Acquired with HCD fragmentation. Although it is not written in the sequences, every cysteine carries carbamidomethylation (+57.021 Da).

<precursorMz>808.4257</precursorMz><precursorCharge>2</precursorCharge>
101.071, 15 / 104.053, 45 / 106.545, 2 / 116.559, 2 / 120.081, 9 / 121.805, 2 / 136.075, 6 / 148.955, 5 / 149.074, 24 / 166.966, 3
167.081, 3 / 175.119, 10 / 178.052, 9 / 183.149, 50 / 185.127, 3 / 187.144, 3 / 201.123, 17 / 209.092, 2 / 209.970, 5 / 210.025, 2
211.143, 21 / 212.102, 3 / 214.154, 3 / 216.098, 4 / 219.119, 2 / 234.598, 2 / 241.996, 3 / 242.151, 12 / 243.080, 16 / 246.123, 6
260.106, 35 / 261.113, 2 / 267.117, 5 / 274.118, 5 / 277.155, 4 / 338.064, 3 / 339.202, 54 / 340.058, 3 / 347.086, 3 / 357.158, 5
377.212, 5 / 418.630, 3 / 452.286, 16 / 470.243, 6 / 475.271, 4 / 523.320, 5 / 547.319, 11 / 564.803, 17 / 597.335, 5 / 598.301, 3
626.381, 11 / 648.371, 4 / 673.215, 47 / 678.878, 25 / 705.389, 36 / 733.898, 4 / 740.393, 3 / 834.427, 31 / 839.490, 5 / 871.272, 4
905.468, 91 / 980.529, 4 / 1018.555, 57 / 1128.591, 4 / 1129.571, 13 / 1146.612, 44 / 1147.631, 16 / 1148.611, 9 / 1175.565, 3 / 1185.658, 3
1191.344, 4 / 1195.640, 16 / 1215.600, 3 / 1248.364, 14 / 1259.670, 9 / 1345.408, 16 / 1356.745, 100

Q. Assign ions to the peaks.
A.
175.12  y1+ +R
377.21  y3+ +TT
547.32  y5+ +GI
648.37  y6+ +T
705.39  y7+ +G
834.43  y8+ +E
905.47  y9+ +A
1018.56  y10+ +I
1146.61  y11+ +Q
1356.75  y13+ +PI
678.88  y13++
260.11  b2+ +MQ
357.16  b3+ +P
470.24  b4+ +I
598.30  b5+ +Q
1128.59  y11-H2O+
564.80  y11-H2O++
733.90  y14-H2O++
243.08  b2-NH3+
183.15  int. PI-CO
185.13  int. IA
211.14  int. PI
214.15  int. IQ-CO
216.10  int. GTG
242.15  int. IQ
339.20  int. QPI
452.29  int. PIQI
523.32  int. PIQIA
101.07  Imm-Q
104.05  Imm-M

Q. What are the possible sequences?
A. MQPIQIAEGTGITTR (almost certain, 99%)